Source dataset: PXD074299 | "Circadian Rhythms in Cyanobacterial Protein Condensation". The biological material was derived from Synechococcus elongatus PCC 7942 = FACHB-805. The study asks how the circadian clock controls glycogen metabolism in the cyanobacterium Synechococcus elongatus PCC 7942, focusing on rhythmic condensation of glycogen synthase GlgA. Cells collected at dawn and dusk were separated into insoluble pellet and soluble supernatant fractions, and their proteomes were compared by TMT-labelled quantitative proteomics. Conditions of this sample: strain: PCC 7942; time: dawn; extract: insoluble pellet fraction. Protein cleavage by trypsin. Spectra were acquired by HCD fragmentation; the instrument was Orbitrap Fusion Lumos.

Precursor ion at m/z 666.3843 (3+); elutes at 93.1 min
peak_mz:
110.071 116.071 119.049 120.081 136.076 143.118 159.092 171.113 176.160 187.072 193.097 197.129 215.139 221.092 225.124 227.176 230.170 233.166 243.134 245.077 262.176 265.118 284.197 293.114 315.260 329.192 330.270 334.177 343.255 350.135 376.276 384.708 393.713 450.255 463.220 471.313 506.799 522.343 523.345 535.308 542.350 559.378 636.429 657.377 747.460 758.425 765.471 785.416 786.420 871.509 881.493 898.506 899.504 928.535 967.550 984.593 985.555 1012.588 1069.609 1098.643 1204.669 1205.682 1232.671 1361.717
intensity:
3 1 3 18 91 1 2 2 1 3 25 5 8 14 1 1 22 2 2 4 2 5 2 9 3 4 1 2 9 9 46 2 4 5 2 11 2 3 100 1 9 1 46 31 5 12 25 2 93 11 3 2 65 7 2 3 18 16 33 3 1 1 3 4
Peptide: [TMT6plex]-IQADELLGYEIFK[TMT6plex]
Estimated probability: 0.99
PTMs: a TMT 6/10/11-plex tag on the N-terminus and a TMT 6/10/11-plex tag on K13; Error: +1.2 ppm; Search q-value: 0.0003; From protein: Uncharacterized FAD-dependent dehydrogenase (Synpcc7942_1262, Q31NS7); Species: Synechococcus elongatus
What each peak is: 523.345 is y2; 786.420 is b5; 136.076 is immonium Y; 899.504 is b6; 376.276 is y1; 636.429 is y3; 1069.609 is b8; 657.377 is b4; 193.097 is int GY-CO; 765.471 is y4; 230.170 is tag ion; 120.081 is immonium F; 985.555 is y6; 1012.588 is b7; 221.092 is int GY; 758.425 is a5; 471.313 is b2; 871.509 is a6; 343.255 is b1; 542.350 is b3; 293.114 is int YE; 350.135 is int GYE; 215.139 is int EL-CO; 928.535 is y5; 265.118 is int YE-CO; 747.460 is y4-H2O; 1361.717 is b10; 245.077 is int DE; 315.260 is a1; 984.593 is a7; 1232.671 is b9; 881.493 is b6-H2O; 1098.643 is y7; 187.072 is int AD; 171.113 is int LG; 243.134 is int EL; 262.176 is y2 2+; 463.220 is int LGYE; 967.550 is y6-H2O; 334.177 is int LGY; 284.197 is int LLG; 225.124 is int EL-H2O; 227.176 is int LL; 1205.682 is a9 13C; 1204.669 is a9; 143.118 is int LG-CO